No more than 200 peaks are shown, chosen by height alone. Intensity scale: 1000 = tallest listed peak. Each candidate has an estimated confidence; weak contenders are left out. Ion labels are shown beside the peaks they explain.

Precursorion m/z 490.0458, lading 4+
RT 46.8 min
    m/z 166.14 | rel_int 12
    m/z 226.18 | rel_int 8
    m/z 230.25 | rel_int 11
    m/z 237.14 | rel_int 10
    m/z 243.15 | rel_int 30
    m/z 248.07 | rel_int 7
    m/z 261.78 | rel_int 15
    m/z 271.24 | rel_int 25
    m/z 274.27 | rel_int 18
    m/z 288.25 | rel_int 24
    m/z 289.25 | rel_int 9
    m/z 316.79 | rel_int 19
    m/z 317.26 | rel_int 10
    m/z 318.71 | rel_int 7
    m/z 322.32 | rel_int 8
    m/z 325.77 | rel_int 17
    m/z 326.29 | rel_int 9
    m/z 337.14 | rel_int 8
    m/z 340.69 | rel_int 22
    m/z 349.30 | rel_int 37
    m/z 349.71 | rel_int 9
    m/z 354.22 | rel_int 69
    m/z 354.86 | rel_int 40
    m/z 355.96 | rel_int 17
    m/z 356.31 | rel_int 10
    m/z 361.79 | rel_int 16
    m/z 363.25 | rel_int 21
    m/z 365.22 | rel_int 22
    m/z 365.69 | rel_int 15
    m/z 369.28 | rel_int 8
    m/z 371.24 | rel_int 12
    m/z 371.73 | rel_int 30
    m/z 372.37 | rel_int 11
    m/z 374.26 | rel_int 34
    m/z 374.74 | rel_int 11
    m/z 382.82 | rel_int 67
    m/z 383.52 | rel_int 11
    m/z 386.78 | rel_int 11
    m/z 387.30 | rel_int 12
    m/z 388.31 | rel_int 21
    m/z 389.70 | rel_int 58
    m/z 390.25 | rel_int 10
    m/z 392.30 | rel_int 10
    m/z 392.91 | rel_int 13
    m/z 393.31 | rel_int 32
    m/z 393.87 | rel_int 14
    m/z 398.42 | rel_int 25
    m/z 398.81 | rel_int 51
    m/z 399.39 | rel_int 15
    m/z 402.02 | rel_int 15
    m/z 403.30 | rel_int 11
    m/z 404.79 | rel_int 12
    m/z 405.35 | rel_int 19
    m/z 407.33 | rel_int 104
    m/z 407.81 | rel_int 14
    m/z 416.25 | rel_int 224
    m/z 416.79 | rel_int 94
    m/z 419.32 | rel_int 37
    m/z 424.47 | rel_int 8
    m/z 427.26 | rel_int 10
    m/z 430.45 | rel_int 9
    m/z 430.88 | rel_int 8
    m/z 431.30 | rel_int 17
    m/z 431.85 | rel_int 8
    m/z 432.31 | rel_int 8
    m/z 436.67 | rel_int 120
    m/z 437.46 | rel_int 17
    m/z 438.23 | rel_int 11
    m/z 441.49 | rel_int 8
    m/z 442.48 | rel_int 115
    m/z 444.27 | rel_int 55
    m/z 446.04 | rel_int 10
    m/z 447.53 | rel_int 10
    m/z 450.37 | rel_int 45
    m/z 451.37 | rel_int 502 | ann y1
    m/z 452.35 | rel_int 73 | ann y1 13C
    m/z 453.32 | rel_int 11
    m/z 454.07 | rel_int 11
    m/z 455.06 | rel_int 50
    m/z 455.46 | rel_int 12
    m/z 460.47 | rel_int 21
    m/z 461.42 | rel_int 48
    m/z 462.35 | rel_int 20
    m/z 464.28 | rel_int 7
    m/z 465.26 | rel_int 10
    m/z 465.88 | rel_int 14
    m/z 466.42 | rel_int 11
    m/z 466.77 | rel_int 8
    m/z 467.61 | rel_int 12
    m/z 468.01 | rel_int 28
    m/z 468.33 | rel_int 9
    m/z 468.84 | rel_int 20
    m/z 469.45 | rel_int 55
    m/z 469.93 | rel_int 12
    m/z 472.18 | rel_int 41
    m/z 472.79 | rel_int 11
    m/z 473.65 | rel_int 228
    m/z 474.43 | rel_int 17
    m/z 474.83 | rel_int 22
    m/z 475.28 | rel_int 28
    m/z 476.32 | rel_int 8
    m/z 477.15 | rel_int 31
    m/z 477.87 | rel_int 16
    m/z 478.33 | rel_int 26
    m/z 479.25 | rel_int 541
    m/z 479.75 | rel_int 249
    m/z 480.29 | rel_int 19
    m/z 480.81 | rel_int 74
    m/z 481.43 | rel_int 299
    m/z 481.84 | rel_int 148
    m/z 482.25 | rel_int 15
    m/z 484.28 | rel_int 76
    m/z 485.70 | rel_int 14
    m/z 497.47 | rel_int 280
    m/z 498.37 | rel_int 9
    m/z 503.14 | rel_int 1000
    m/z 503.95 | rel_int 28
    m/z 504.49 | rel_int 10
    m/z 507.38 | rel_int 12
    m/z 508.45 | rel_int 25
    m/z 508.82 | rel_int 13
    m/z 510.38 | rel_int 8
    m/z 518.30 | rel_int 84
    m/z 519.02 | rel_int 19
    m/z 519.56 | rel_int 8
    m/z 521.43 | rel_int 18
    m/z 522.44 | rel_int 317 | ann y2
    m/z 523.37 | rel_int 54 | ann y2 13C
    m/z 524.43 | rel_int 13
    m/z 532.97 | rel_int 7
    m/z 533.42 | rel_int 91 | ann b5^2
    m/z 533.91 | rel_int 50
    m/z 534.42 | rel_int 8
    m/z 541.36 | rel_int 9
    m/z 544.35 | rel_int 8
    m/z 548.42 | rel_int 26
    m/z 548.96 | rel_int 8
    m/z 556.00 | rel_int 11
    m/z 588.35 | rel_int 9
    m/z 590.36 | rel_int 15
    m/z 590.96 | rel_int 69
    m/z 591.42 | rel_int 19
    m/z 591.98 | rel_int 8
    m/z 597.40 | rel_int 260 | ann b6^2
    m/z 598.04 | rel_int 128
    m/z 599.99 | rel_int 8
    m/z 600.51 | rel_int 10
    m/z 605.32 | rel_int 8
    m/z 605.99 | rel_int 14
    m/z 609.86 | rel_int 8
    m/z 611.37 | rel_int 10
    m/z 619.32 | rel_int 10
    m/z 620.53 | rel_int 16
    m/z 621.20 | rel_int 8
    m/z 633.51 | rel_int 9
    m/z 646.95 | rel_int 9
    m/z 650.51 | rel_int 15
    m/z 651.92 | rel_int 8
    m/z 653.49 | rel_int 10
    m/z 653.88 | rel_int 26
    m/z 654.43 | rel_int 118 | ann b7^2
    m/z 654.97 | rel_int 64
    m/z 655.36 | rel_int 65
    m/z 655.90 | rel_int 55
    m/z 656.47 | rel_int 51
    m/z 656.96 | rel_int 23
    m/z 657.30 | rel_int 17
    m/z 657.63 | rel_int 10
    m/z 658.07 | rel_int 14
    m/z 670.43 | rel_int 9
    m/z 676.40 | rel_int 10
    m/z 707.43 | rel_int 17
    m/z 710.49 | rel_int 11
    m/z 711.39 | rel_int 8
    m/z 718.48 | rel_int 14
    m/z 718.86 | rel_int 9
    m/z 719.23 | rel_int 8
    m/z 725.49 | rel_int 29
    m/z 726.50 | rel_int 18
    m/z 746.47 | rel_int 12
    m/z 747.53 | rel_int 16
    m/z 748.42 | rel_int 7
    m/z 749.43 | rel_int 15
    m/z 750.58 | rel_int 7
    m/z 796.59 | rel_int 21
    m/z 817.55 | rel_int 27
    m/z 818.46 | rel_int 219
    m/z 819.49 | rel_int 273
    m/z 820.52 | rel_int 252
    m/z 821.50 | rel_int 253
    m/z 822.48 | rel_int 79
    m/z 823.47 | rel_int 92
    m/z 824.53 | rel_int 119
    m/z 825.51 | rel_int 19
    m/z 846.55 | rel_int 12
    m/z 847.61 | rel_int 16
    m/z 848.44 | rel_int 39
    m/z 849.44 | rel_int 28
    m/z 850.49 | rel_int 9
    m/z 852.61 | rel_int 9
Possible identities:
- [TMTpro]-K[TMTpro]AEGAQNQAK[TMTpro] (0.99)
Mods: a TMTpro tag on the N-terminus, a TMTpro tag on K1 and a TMTpro tag on K10; Chemical formula: C66[13C]21H148N18[15N]6O25; Mass error: -1.7 ppm; Explained intensity: 15%; Bonds covered: 5 of 9; Protein match: Ribosome-binding protein 1 (RRBP1, Q9P2E9); Protein positions: 291-300; Precursor neutral mass: 1956.154 Da

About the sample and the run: The biological source of the sample is Homo sapiens. The sample: material: cultured cells; extract: OOPS interface (RNA-bound proteins); mixed conditions: mesothelioma patient-derived cell lines 7T, 8T, 13T and healthy primary control cells. Proteolytic enzyme: trypsin. Instrument used: Orbitrap Fusion Lumos. Fragmentation used: CID. Low-resolution MS/MS; allow 0.5 m/z on fragment masses.